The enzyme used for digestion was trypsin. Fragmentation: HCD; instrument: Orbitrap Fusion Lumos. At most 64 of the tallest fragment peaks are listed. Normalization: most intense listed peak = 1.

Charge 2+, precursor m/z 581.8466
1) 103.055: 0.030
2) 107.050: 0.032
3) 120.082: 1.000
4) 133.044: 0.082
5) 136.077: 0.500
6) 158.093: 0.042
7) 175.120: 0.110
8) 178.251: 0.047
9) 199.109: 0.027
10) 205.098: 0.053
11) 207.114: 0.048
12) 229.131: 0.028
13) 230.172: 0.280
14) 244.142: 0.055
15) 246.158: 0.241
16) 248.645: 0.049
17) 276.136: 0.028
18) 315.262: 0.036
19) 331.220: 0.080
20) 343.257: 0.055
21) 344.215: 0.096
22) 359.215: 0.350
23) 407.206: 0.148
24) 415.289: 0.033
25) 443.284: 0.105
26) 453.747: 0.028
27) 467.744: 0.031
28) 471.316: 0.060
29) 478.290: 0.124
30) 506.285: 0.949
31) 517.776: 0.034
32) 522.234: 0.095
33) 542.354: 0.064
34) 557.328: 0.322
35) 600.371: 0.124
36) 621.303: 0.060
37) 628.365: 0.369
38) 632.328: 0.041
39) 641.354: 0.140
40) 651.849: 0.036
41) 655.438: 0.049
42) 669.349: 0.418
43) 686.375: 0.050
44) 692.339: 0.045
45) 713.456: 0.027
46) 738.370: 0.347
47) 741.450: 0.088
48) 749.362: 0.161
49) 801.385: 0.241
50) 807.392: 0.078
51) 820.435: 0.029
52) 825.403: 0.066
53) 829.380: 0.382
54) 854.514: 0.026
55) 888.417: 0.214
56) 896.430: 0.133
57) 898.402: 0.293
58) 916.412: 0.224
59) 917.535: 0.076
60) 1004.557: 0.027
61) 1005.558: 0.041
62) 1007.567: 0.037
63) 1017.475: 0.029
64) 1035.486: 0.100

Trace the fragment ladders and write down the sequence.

Since the precursor at m/z 581.8466 has charge 2+, its neutral mass is 1161.679 Da.

y ladder, read from the C-terminal end, beginning with water plus a proton (19.018):
y1 175.120: +156.102 = R
y2 246.158: +71.038 = A
y(n) 820.435: +574.277 = a gap of unknown composition
Delta mass, final y ion to intact peptide (MH+): 342.25 = L/I with the terminal +229.16

Stepping through the b ions from the N-terminus, beginning from a proton (1.007):
b1 343.257: +342.250 = L/I with the terminal +229.16
b2 471.316: +128.059 = Q
b3 542.354: +71.038 = A
b4 655.438: +113.084 = L/I
b6 917.535: +262.097 = a gap, perhaps D + F, or M + M
Difference between MH+ less water and the last b ion: 227.14 = a gap, perhaps A + R, or L/I + N, or Q + V

So far the sequence reads (tmt)-LQAL[262.097 Da]AR, with masses in place of the unread parts. Leu and Ile weigh the same, so both are written L.

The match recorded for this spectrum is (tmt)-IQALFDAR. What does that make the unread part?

Gap 262.097 -> FD (262.095)
Peptide mass: 1161.671 Da (calculated).

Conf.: secure
Ions assigned:
ion	m/z
y1+	175.12
y2+	246.16
y7+	820.44
b1+	343.26
b2+	471.32
b3+	542.35
b4+	655.44
b6+	917.54
y1-NH3+	158.09
y2-NH3+	229.13
a1+	315.26
imm. F	120.08
cleaved tag	230.17